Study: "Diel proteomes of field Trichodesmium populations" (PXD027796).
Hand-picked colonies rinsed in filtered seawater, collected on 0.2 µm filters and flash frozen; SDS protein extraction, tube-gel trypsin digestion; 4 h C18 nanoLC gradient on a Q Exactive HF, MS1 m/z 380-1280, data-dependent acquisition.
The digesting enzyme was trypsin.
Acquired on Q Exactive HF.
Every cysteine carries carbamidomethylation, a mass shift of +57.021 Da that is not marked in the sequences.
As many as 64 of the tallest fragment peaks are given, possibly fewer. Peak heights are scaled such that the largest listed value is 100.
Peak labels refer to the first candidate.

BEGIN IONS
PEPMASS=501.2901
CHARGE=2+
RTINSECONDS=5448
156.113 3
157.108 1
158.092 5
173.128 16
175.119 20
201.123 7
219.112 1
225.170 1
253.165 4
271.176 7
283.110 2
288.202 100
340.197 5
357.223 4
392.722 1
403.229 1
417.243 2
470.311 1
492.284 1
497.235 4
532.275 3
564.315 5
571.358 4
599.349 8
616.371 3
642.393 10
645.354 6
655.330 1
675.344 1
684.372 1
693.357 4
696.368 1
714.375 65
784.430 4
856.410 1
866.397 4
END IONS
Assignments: 175.119 y1 +R, 288.202 y2 +L, 403.229 y3 +D, 532.275 y4 +E, 645.354 y5 +L, 201.123 b2 +SL, 357.223 b3 +R, 470.311 b4 +L, 599.349 b5 +E, 714.375 b6 +D, 157.108 y1-H2O, 158.092 y1-NH3, 271.176 y2-NH3, 784.430 y6-NH3, 392.722 y6-NH3++, 340.197 b3-NH3, 696.368 b6-H2O, 173.128 a2, 571.358 a5, 492.284 precursor-H2O++
ID: SLRLEDLR (very strong)
PTMs: none | Molecular formula: C42H76N14O14 | Calculated mass: 1000.5665 Da | Matched intensity: 85% | Bond coverage: 6 of 7 | Neutral mass: 1000.566 Da | Order not fixed by the main ion series: S1-L2